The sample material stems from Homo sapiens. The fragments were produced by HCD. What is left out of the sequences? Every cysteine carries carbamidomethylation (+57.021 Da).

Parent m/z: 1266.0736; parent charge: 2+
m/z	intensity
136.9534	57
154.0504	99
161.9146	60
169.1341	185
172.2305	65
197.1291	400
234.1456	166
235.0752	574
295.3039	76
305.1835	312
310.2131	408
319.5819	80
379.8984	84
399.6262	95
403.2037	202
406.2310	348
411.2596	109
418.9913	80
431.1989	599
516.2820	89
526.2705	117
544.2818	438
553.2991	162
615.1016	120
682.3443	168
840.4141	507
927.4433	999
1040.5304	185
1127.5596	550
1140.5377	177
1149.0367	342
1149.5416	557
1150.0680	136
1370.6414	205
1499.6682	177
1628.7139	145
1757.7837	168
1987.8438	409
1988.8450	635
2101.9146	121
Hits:
#1 SM(ox)PVITEEEENESLSGTEFTASK, 0.99
Mass error: +2.3 ppm; Cleavages seen: 16 of 22; From protein: snRNA-activating protein complex subunit 1 (SNAPC1, Q16533); Species: Homo sapiens; Precursor neutral mass: 2530.133 Da; Order not fixed by the main ion series: S1-M2, P3-V4, T6-E7, N11-E12, G16-T17, S22-K23
Marked peaks:
y9+	927.44
y18+ isotope	1988.85
b4+	431.20
b2+	235.08
y21++ isotope	1149.54
y11+	1127.56
y8+	840.41
b5+	544.28
y18+	1987.84
internal PVI	310.21
internal PV	197.13
y4+	406.23
y21++	1149.04
y3+	305.18
y13+	1370.64
a4+	403.20
y10+	1040.53
internal PV-CO	169.13
y21-NH3++	1140.54
y14+	1499.67
y16+	1757.78
y6+	682.34
y2+	234.15
y5+	553.30
y15+	1628.71
b5-H2O+	526.27
internal PVIT	411.26